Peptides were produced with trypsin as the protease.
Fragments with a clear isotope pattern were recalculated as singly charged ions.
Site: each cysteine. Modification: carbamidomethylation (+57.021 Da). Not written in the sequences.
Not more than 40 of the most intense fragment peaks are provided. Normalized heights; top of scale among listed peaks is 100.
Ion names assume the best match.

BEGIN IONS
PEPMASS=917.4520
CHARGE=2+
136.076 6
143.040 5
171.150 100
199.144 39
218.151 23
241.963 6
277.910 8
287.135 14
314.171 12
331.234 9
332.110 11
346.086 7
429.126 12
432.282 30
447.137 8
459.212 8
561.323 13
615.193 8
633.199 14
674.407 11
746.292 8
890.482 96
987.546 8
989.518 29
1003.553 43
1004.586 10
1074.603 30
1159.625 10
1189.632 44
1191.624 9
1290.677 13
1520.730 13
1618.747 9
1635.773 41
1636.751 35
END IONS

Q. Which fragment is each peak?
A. 171.150 a(2), 890.482 y(8), 1189.632 y(11), 199.144 b(2), 432.282 y(4), 1074.603 y(10), 218.151 y(2), 561.323 y(5), 1520.730 y(14), 1290.677 y(12), 314.171 b(3), 332.110 DDT internal, 674.407 y(6), 331.234 y(3), 459.212 SELE internal, 447.137 DDDT internal, 346.086 DDD internal

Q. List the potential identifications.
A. {"VVDDDTDALSELETLAK": "confident"}

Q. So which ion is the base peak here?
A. Peak at m/z 171.150, assigned a(2): the first 2 residues (VV), charge 1+, minus CO.